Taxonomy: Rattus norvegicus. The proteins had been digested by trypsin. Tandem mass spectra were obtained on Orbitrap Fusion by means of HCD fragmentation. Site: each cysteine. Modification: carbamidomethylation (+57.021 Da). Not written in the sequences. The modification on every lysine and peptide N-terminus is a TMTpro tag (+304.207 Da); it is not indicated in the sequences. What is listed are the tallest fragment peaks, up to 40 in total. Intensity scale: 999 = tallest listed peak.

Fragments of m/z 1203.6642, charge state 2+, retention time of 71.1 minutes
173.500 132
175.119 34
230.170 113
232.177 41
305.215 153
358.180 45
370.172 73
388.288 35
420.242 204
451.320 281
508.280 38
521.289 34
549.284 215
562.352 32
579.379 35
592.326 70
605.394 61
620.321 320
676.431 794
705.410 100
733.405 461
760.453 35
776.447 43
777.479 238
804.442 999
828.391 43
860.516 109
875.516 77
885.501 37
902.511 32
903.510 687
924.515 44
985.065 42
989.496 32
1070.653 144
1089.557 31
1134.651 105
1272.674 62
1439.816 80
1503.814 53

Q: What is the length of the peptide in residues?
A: 17 residues.

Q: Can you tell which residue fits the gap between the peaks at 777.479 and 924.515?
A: That is a gap of 147.036, so it matches methionine (M) with oxidation (residue mass 147.035).

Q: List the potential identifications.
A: DEALAVPTGNPLM(+15.99)TPQK
Probability: 0.99
Could also be: none

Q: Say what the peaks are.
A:
- y1, 451.32
- y2, 579.38
- y3, 676.43
- y4, 777.48
- y5, 924.52
- y7, 1134.65
- y11, 1503.81
- b1, 420.24
- b2, 549.28
- b3, 620.32
- b4, 733.41
- b5, 804.44
- b6, 903.51
- b10, 1272.67
- y2-NH3, 562.35
- y4-NH3, 760.45
- y5-CH4SO, 860.52
- y7-CH4SO, 1070.65
- y11-CH4SO, 1439.82
- b6-H2O, 885.50
- a2, 521.29
- a3, 592.33
- a4, 705.41
- a5, 776.45
- a6, 875.52
- internal-PLM(+15.99), 358.18
- internal-PTGN, 370.17
- intact tag, 305.22